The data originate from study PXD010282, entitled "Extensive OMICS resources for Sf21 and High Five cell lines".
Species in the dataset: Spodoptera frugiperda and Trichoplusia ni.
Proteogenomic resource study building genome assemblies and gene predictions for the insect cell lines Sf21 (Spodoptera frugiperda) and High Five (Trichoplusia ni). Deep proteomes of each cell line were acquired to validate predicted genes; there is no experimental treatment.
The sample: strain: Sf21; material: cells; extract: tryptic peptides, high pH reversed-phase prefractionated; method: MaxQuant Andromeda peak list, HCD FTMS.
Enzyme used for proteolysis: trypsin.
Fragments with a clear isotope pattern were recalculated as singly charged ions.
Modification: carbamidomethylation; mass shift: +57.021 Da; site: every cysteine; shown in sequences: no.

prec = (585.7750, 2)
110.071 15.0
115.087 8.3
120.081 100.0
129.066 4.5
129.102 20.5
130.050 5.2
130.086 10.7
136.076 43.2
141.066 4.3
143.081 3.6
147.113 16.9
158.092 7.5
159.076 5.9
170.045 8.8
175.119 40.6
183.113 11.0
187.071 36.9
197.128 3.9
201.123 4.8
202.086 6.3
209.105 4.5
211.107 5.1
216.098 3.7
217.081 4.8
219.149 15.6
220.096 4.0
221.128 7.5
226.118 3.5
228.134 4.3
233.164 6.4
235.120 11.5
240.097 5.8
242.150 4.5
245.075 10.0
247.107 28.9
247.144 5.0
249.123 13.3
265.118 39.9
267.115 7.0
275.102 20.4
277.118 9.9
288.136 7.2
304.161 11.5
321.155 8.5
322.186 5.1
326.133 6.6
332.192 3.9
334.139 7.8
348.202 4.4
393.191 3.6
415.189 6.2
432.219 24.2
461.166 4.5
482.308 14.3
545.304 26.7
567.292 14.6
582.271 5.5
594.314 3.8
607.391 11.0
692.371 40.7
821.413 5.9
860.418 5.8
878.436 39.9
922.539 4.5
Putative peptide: EYGEFLQER
Est. probability: 99%
Molecular formula: C52H75N13O18
Calculated mass: 1169.5353 Da
Error: +0.1 ppm
Bond coverage: 7 of 8
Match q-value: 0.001
Identified fragments:
120.081: imm. F
136.076: imm. Y
692.371: y5
175.119: y1
265.118: a2
878.436: y7
187.071: int GE
545.304: y4
432.219: y3
275.102: b2-H2O
249.123: int EF-CO
304.161: y2
277.118: int EF
334.139: int GEF
158.092: y1-NH3
415.189: y3-NH3
821.413: y6
159.076: int GE-CO
860.418: y7-H2O
242.150: int LQ
461.166: b4-H2O